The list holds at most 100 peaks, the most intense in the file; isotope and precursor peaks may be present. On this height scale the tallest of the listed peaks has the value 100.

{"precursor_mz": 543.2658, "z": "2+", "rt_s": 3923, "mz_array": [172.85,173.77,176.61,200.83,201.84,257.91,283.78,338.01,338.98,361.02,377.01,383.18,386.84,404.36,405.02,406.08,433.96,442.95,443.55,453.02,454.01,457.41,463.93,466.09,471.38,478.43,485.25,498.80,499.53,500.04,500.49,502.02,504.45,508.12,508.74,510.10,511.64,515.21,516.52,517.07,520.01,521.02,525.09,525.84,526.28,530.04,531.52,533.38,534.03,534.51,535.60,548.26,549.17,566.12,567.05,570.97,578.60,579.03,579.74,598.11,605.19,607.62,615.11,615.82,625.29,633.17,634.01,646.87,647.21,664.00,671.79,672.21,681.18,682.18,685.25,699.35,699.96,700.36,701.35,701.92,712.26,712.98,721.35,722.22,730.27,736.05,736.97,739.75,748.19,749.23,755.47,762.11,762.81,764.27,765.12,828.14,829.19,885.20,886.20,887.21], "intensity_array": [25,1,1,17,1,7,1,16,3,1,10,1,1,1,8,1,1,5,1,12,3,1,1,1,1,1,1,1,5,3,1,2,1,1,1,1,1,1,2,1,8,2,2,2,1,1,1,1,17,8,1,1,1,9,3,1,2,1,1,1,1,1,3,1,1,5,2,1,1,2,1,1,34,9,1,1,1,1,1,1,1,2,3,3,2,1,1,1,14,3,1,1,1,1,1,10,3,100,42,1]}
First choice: SLGFDIDYR - 99%
Mods: none; Calculated monoisotopic mass: 1084.5189 Da; Precursor error: -1.7 ppm; Matched intensity: 81%; Bonds covered: 7 of 8; Observed mass: 1084.517 Da
Assignments:
y2 338.01
y3 453.02
y4 566.12
y5 681.18
y6 828.14
y7 885.20
y7^2 442.95
y8^2 499.53
b2 200.83
b3 257.91
b4 405.02
b5 520.01
b6 633.17
b7 748.19
b5-H2O 502.02
b6-H2O 615.11
a2 172.85
a4 377.01
precursor-H2O^2 534.03
b4 iso1 406.08
y3 iso1 454.01
b5 iso1 521.02
y4 iso1 567.05
b6 iso1 634.01
y5 iso1 682.18
b7 iso1 749.23
y6 iso1 829.19
y7 iso1 886.20

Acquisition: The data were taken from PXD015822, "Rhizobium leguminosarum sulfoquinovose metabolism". The sample is from Rhizobium cf. leguminosarum. The sample: material: whole cell lysate; treatment: sulfoquinovose. Digestion was done with trypsin. MS/MS on LTQ Orbitrap Elite, fragmentation by CID. MS2 resolution: low (0.5 m/z tolerance).